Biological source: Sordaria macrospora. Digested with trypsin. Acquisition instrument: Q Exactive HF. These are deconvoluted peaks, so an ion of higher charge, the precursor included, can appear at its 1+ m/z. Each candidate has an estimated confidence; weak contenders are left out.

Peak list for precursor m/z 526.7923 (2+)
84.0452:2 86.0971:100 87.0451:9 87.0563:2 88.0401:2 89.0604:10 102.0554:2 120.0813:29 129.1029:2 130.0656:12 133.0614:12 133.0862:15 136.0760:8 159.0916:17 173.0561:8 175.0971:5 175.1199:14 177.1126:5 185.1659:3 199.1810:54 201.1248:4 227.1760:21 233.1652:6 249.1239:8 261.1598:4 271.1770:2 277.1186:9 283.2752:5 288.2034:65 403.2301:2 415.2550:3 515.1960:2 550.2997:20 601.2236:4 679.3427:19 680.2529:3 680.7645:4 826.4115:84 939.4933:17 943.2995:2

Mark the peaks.
imm E-H2O = 84.05; imm L/I = 86.10; imm D = 88.04; imm E = 102.06; imm F = 120.08; y1 = 175.12; a2 = 199.18; b2 = 227.18; int. LF-CO = 233.17; int. FE-CO = 249.12; int. LF = 261.16; y2-NH3 = 271.18; int. FE = 277.12; y2 = 288.20; y3 = 403.23; y4 = 550.30; y5 = 679.34; y6 = 826.41; y7 = 939.49

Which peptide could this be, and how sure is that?
1. ILFEFDLR [99%]

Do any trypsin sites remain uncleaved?
None.

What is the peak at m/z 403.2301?
m/z: 403.2301 | Ion: y3 | Description: the last 3 residues (DLR), charge 1+